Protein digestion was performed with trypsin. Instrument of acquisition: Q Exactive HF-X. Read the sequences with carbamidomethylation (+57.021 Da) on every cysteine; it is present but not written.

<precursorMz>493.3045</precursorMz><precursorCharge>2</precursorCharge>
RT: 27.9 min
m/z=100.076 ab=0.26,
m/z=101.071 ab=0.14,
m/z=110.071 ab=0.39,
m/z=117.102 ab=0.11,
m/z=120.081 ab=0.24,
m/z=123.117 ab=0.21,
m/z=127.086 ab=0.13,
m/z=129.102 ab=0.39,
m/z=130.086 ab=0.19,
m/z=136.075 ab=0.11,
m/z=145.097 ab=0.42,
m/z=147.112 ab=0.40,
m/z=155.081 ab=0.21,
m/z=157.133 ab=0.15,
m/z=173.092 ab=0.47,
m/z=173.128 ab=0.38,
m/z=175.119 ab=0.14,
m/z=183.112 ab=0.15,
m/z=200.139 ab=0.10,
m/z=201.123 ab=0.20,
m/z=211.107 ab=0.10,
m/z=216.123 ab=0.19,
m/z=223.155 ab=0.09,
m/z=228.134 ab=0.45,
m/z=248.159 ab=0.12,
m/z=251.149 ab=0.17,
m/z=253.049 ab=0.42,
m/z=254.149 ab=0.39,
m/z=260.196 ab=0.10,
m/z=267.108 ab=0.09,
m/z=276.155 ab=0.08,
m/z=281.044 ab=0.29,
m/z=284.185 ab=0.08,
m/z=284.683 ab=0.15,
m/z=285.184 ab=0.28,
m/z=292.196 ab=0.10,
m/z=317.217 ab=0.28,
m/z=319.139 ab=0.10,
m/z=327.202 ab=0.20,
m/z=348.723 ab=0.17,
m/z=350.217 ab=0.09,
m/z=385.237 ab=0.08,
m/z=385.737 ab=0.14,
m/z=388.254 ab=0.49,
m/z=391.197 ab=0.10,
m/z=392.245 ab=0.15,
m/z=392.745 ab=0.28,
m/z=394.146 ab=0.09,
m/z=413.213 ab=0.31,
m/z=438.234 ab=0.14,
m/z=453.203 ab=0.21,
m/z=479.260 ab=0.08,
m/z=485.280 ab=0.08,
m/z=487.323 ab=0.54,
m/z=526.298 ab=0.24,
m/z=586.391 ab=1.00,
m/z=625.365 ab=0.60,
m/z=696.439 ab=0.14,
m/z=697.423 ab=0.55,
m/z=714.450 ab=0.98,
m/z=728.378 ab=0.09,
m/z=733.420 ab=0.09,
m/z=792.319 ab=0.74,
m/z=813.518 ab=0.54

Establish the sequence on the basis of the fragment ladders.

The neutral mass of the precursor (m/z 493.3045, 2+) is 984.594 Da.

y ladder (C-terminus first), start = water + proton (19.018):
y1 147.112: +128.094 = K
y2 260.196: +113.084 = L/I
y3 317.217: +57.021 = G
y4 388.254: +71.037 = A
y5 487.323: +99.069 = V
y6 586.391: +99.068 = V
y7 714.450: +128.059 = Q
y8 813.518: +99.068 = V
Interval from the last y ion to the full peptide (MH+): 172.08 = a gap (could be A + T, in either order)

Partial sequence: (172.08 Da)VQVVAGLK. Any L could be I.

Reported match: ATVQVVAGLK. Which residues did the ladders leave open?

The gap of 172.08 is AT, calculated 172.085.
Whole peptide: calculated 984.597 Da, measured 984.594.

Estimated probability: 99%
What each peak is: y1 (147.112), y2 (260.196), y3 (317.217), y4 (388.254), y5 (487.323), y6 (586.391), y7 (714.450), y8 (813.518), b2 (173.092), y1-H2O (129.102), y1-NH3 (130.086), y6-NH3 2+ (285.184), y7-NH3 (697.423), b2-H2O (155.081), b3-H2O (254.149), a2 (145.097), internal TV-CO (173.128), internal TV-H2O (183.112), internal VQ-CO (200.139), internal TV (201.123), internal VQ (228.134), internal VQV (327.202), imm. Q (101.071)